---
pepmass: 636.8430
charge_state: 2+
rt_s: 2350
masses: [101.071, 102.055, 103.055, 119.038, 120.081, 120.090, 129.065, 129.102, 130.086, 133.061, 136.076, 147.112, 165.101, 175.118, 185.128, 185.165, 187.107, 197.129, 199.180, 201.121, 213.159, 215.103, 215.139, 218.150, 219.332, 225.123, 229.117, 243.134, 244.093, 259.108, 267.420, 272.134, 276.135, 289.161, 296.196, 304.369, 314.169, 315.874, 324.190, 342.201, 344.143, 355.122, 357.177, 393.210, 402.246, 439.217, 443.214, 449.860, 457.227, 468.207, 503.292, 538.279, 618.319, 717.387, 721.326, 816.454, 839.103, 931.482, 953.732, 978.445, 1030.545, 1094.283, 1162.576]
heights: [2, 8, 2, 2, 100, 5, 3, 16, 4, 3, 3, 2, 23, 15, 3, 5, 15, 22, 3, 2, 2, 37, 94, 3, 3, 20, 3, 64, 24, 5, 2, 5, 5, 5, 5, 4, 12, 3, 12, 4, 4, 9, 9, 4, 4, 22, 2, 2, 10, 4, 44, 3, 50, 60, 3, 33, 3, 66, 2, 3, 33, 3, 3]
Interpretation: ELVDVVDTLNR
Confidence: very strong
Not ruled out: nothing close
Chemical formula: C54H93N15O20; Calculated monoisotopic mass: 1271.6721 Da; Mass error: -0.5 ppm; Explained intensity: 67%; Bonds covered: 9 of 10; Source protein: Uncharacterized protein (PCOR1329_LOCUS79978, A0ABN9XYE4); Position in protein: 134-144; Neutral mass: 1271.671 Da
Annotated peaks: {"a1": 102.055, "y1": 175.118, "int(LV-28)": 185.165, "int(VD-28)": 187.107, "int(LV)": 213.159, "int(VD)": 215.103, "a2": 215.139, "b2-18": 225.123, "b2": 243.134, "y2-17": 272.134, "y2": 289.161, "int(VDV)": 314.169, "b3-18": 324.190, "b3": 342.201, "y3": 402.246, "b4-18": 439.217, "b4": 457.227, "y4": 503.292, "y5": 618.319, "y6": 717.387, "y7": 816.454, "y8": 931.482, "y9": 1030.545}

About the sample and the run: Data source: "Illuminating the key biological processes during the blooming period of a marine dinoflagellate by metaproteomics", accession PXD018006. Biological source: Prorocentrum donghaiense. The sample was digested using trypsin. Precursors were fragmented using HCD; instrument: Q Exactive HF.